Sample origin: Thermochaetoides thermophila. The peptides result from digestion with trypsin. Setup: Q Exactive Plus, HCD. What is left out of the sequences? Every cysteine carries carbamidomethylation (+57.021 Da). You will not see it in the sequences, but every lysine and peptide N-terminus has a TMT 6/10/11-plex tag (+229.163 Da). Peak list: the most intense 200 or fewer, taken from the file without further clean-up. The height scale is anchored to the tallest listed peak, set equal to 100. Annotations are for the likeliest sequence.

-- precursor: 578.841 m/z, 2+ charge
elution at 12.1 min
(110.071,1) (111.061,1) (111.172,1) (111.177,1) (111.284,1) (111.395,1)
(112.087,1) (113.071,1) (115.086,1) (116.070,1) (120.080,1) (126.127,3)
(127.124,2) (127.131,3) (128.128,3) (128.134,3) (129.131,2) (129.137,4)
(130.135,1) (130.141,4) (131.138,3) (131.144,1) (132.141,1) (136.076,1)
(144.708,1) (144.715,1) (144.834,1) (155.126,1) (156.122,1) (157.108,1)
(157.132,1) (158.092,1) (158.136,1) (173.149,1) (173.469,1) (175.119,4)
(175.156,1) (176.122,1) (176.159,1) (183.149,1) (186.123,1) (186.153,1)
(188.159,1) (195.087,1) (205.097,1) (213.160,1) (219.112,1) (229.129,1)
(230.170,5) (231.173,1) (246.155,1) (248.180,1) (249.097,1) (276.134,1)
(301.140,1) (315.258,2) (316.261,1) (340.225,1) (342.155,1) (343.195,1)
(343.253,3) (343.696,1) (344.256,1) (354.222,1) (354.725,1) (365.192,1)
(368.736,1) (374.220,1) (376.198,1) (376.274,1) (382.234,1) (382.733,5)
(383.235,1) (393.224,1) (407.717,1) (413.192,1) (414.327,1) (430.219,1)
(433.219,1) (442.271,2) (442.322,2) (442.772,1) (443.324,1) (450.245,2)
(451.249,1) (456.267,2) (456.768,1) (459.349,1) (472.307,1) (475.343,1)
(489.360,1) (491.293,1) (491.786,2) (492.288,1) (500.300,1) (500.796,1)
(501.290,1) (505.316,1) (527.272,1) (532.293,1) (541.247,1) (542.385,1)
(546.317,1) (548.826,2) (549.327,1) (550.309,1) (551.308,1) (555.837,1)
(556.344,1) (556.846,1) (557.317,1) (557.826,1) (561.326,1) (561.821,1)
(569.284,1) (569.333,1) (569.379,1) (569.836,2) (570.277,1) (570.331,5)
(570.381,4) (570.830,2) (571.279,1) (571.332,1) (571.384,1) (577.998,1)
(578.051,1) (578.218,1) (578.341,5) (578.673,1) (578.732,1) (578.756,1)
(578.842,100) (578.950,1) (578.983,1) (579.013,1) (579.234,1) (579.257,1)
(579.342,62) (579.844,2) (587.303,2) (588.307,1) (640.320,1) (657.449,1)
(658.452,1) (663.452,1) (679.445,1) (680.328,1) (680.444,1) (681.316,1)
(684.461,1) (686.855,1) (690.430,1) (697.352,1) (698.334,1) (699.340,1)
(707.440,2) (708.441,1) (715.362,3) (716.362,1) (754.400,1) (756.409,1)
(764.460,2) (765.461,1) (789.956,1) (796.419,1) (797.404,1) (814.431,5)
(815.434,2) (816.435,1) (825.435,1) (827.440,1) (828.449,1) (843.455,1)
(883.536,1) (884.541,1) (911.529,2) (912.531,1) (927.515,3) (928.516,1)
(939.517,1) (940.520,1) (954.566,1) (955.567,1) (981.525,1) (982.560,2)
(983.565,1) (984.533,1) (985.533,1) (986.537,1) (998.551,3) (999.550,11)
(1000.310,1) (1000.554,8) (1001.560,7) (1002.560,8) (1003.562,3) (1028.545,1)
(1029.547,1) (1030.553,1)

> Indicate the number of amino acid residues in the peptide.
Its length is 8 residues.

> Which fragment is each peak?
110.07 H immonium, 112.09 R-NH3 immonium, 120.08 F immonium, 126.13 tag reporter, 127.12 tag reporter, 127.13 tag reporter, 128.13 tag reporter, 128.13 tag reporter, 129.13 tag reporter, 129.14 tag reporter, 130.14 tag reporter, 130.14 tag reporter, 131.14 tag reporter, 131.14 tag reporter, 132.14 tag reporter 13C, 157.11 y1-H2O, 158.09 y1-NH3, 175.12 y1, 176.12 y1 13C, 195.09 internal HG, 205.10 internal GF, 219.11 internal FA, 229.13 y2-NH3, 230.17 cleaved tag, 231.17 cleaved tag 13C, 246.16 y2, 276.13 internal GFA, 315.26 a1, 316.26 a1 13C, 342.16 internal HGF, 343.25 b1, 344.26 b1 13C, 354.22 b4++, 354.73 b4++ 13C, 365.19 internal VQH, 374.22 b5-NH3++, 376.20 y3-NH3, 382.73 b5++, 383.24 b5++ 13C, 393.22 y3, 407.72 y7++, 413.19 internal HGFA, 414.33 a2, 433.22 y4-NH3, 442.32 b2, 443.32 b2 13C, 450.25 y4, 451.25 y4 13C, 456.27 b6++, 456.77 b6++ 13C, 491.79 b7++, 492.29 b7++ 13C, 542.39 a3, 569.84 precursor-H2O++, 570.28 y5-NH3, 570.33 precursor-NH3++, 570.38 b3, 570.83 precursor-NH3++ 13C, 571.33 precursor-NH3++ 13C2, 578.84 precursor++, 587.30 y5, 588.31 y5 13C, 679.45 a4, 680.44 a4 13C, 698.33 y6-NH3, 699.34 y6-NH3 13C, 707.44 b4, 708.44 b4 13C, 715.36 y6, 716.36 y6 13C, 764.46 b5, 765.46 b5 13C, 797.40 y7-NH3, 814.43 y7, 815.43 y7 13C, 816.44 y7 13C2, 883.54 a6, 884.54 a6 13C, 911.53 b6, 912.53 b6 13C, 954.57 a7, 955.57 a7 13C, 982.56 b7, 983.57 b7 13C

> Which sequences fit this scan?
  LVQHGFAR	99%